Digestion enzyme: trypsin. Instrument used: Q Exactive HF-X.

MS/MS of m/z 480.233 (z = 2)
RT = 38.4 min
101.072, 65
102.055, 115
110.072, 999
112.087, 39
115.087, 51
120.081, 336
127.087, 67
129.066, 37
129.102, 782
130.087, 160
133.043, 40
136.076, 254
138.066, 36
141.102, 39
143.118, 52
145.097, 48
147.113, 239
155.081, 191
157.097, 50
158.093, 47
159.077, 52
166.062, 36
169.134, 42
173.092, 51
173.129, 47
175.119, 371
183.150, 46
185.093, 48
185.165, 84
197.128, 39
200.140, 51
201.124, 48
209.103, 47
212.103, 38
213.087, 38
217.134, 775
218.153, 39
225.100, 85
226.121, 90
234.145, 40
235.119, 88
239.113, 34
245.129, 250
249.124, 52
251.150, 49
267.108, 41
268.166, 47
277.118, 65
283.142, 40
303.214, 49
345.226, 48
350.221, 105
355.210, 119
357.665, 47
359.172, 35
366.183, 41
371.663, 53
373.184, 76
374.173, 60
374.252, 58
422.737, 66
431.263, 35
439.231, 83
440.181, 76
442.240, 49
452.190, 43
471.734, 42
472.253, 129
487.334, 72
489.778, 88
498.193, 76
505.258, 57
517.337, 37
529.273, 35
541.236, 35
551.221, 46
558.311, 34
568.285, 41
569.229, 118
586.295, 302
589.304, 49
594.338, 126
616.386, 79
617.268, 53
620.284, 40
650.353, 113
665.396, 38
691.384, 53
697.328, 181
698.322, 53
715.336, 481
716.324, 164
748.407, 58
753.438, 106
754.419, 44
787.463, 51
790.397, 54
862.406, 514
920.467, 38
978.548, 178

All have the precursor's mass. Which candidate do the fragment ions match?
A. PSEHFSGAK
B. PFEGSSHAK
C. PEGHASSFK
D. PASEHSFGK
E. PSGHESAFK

PFEGSSHAK, labeled B. The b and y ion matches total 5 for A, 11 for B, 2 for C, 2 for D and 3 for E.

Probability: 0.99
Interpreted peaks:
147.113 y1
218.153 y2
355.210 y3
442.240 y4
529.273 y5
586.295 y6
715.336 y7
862.406 y8
245.129 b2
374.173 b3
371.663 b7²⁺
129.102 y1-H2O
130.087 y1-NH3
200.140 y2-H2O
201.124 y2-NH3
568.285 y6-H2O
697.328 y7-H2O
217.134 a2
209.103 HA internal
225.100 SH internal
249.124 FE-CO internal
277.118 FE internal
102.055 imm E
110.072 imm H
120.081 imm F